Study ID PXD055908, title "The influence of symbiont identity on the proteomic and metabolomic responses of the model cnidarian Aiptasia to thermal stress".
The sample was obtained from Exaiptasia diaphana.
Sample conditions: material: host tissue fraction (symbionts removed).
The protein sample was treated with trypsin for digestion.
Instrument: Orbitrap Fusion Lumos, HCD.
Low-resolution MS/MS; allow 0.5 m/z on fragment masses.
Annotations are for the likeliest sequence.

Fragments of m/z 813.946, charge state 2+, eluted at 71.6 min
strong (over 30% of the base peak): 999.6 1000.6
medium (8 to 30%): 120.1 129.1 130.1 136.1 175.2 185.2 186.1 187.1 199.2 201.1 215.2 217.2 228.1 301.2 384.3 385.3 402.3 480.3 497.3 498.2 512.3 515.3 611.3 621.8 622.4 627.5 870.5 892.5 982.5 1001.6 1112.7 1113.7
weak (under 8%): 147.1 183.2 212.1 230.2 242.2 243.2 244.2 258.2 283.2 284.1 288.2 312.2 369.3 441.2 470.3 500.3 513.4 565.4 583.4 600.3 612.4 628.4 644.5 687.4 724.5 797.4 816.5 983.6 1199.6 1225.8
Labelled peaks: 175.2 (y1), 288.2 (y2), 627.5 (y5), 999.6 (y8), 500.3 (y8^2+), 1112.7 (y9), 1225.8 (y10), 186.1 (b2), 301.2 (b3), 402.3 (b4), 515.3 (b5), 628.4 (b6), 724.5 (y6-H2O), 283.2 (b3-H2O), 284.1 (b3-NH3), 384.3 (b4-H2O), 497.3 (b5-H2O), 611.3 (b6-NH3), 982.5 (b9-H2O), 1113.7 (y9 isotope)
Proposed peptides:
1. NADTLIPC[Carbamidomethyl]DLLLLR - 0.99
Formula: C71H123N19O22S
Theoretical neutral mass: 1625.8811 Da
Intensity explained: 41%
Backbone bonds with an ion: 8 of 13
Protein's organism: Exaiptasia diaphana